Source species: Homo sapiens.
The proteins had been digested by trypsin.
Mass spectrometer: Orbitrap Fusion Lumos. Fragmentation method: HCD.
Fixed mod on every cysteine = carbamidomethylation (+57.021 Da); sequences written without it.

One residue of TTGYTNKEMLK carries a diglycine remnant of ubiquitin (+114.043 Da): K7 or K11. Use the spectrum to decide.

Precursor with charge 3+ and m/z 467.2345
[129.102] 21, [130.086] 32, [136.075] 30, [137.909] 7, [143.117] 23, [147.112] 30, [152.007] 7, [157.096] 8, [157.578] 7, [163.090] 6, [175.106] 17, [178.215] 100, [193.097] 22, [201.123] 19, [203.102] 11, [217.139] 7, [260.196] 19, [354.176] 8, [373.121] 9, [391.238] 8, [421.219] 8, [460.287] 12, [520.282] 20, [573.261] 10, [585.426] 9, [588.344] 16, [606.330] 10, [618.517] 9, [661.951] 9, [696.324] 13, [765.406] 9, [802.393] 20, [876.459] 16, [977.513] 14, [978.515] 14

The modification lies on K7, hence TTGYTNK(gg)EMLK. Evidence: y1 at 147.112, y2 at 260.196 and y4 at 520.282. Fits K7. Does not fit K11.

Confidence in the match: 99%
Fragment ions: 129.102 [y1-H2O], 130.086 [y1-NH3], 136.075 [Y immonium], 147.112 [y1], 175.106 [a2], 203.102 [b2], 260.196 [y2], 391.238 [y3], 520.282 [y4], 876.459 [y6], 977.513 [y7], 978.515 [y7 M+1]